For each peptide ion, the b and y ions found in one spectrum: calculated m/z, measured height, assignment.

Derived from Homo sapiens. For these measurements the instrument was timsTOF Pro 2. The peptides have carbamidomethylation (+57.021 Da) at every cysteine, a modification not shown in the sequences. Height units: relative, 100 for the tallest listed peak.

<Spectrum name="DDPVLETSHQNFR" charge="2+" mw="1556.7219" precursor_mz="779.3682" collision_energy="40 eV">
<masses>701.348 1018.470 857.389 1131.554 788.380</masses>
<heights>100 100 67 38 36</heights>
<label>"y5" "y8" "b8" "y9" "y6"</label>
</Spectrum>

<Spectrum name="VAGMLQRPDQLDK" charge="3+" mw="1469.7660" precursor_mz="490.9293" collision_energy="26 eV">
<masses>650.838 715.362 503.282 556.807 622.327 686.356 1112.606 999.522 500.265 871.463</masses>
<heights>100 77 54 51 50 46 36 34 33 13</heights>
<label>"y11²⁺" "y6" "y4" "y9²⁺" "y10²⁺" "y12²⁺" "y9" "y8" "y8²⁺" "y7"</label>
</Spectrum>

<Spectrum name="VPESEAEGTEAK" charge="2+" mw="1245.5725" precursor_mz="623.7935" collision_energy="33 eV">
<masses>921.416 326.171 448.240 1050.459 634.304 705.341 834.384 542.246 1147.511</masses>
<heights>100 51 50 48 41 37 37 35 30</heights>
<label>"y9" "b3" "y4" "y10" "y6" "y7" "y8" "b5" "y11"</label>
</Spectrum>

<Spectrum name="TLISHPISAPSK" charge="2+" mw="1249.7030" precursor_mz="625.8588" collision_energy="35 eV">
<masses>331.198 489.267 1036.579 699.404 923.495 602.351 920.520</masses>
<heights>100 78 71 66 63 53 40</heights>
<label>"y3" "y5" "y10" "y7" "y9" "y6" "b9"</label>
</Spectrum>

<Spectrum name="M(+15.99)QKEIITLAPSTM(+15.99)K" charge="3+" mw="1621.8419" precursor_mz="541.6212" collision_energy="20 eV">
<masses>382.205 763.402 650.318 430.731 487.273 860.455 294.148 579.281 973.539</masses>
<heights>100 71 69 50 43 42 41 24 20</heights>
<label>"y7²⁺" "y7" "y6" "b7²⁺" "b8²⁺" "b7" "y2" "y5" "b8"</label>
</Spectrum>

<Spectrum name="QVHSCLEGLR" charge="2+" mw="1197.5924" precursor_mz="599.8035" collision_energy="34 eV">
<masses>834.414 971.473 747.382 854.383 587.351 911.404 345.224 612.256 1070.541 365.193</masses>
<heights>100 79 76 66 62 50 43 39 35 14</heights>
<label>"y7" "y8" "y6" "b7" "y5" "b8" "y3" "b5" "y9" "b3"</label>
</Spectrum>

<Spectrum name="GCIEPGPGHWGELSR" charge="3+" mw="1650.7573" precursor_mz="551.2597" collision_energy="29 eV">
<masses>596.797 548.270 561.299 661.318 442.722 717.860 747.378 375.235 519.759 1095.533 1038.512 1192.586 941.459 331.143 460.186</masses>
<heights>100 89 88 79 78 77 70 62 57 40 35 34 34 29 27</heights>
<label>"y11²⁺" "y10²⁺" "y5" "y12²⁺" "y7²⁺" "y13²⁺" "y6" "y3" "y9²⁺" "y10" "y9" "y11" "y8" "b3" "b4"</label>
</Spectrum>